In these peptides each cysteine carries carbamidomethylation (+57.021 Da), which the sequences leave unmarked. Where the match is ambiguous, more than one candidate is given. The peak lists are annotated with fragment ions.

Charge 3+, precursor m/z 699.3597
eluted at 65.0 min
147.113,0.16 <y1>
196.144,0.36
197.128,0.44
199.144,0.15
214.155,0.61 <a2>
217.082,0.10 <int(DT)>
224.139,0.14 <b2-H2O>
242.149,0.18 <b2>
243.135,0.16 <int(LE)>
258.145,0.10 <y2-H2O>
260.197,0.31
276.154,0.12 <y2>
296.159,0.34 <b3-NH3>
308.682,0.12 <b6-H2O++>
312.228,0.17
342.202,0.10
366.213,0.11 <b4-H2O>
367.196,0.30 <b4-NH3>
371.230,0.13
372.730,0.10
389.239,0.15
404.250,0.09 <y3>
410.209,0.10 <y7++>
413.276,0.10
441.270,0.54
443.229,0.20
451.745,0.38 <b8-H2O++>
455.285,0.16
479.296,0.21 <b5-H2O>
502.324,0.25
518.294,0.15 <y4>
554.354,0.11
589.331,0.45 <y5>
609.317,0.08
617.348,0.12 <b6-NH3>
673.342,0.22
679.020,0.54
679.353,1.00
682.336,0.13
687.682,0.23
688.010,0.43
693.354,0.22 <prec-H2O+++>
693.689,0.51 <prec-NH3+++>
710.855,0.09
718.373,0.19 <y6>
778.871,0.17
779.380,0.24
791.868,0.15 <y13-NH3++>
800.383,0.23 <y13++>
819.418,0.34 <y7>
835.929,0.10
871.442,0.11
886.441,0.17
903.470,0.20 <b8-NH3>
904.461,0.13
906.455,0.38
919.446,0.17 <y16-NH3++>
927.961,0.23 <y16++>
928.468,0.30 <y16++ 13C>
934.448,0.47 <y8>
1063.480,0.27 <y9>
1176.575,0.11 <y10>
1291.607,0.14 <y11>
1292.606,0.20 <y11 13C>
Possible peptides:
  QIAAIHK(+43.01)DLEDTEANKEK (confidence 99%)
Modifications: carbamylation on K7
Theoretical neutral mass: 2095.0546 Da
Precursor mass error: +1.3 ppm
Protein: Structural maintenance of chromosomes protein 3 (SMC3, Q9UQE7)
Position in protein: 412-429
Organism: Homo sapiens
Neutral mass: 2095.057 Da
Residues whose order the peaks leave open: Q1-I2, A3-I5, H6-K7

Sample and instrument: Sampled organism(s): Homo sapiens. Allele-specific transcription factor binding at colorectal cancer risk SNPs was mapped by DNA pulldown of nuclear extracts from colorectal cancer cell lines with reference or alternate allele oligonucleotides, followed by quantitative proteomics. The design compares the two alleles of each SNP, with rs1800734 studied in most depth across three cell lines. Protein cleavage by trypsin. Dissociation method: HCD.